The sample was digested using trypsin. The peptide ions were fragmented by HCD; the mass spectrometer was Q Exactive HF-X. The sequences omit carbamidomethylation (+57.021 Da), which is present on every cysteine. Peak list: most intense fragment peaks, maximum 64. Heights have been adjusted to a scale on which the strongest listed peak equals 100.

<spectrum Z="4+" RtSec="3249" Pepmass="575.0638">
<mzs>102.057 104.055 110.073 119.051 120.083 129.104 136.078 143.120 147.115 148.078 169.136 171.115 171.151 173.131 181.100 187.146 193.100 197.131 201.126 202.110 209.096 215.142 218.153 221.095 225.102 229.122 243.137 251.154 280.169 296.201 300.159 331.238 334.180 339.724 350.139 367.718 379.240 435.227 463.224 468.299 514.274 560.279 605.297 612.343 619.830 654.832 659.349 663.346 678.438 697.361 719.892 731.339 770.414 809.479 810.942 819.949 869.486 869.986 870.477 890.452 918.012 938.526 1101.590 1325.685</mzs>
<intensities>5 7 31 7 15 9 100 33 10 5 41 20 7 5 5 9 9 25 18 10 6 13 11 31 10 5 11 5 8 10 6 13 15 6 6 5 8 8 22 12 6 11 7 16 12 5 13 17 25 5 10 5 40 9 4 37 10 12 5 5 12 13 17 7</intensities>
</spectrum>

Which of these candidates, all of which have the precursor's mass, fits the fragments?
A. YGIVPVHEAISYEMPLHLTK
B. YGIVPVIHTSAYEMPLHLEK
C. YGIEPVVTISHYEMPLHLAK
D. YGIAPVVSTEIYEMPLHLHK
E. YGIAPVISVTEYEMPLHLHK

YGIEPVVTISHYEMPLHLAK, option C.

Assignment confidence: 0.99
Peak assignments:
  102.057 E immonium
  104.055 M immonium
  110.073 H immonium
  129.104 y_1-H2O
  136.078 Y immonium
  143.120 int. GI-CO
  147.115 y_1
  169.136 int. PV-CO
  171.115 int. GI
  187.146 int. TI-CO
  193.100 a_2
  197.131 int. PV
  201.126 y_2-NH3
  215.142 int. TI
  218.153 y_2
  221.095 b_2
  225.102 int. SH
  243.137 int. IE
  251.154 int. LH
  296.201 int. PVV
  300.159 int. GIE
  331.238 y_3
  334.180 b_3
  339.724 y_6^2
  435.227 a_4
  463.224 b_4
  468.299 y_4
  560.279 b_5
  612.343 y_16^3
  619.830 y_10^2
  654.832 y_11-NH3^2
  659.349 b_6
  663.346 y_11^2
  678.438 y_6
  719.892 y_12^2
  770.414 y_13^2
  809.479 y_7
  810.942 y_14-H2O^2
  819.949 y_14^2
  869.486 y_15^2
  869.986 y_15^2 M+1
  918.012 y_16^2
  938.526 y_8
  1101.590 y_9
  1325.685 y_11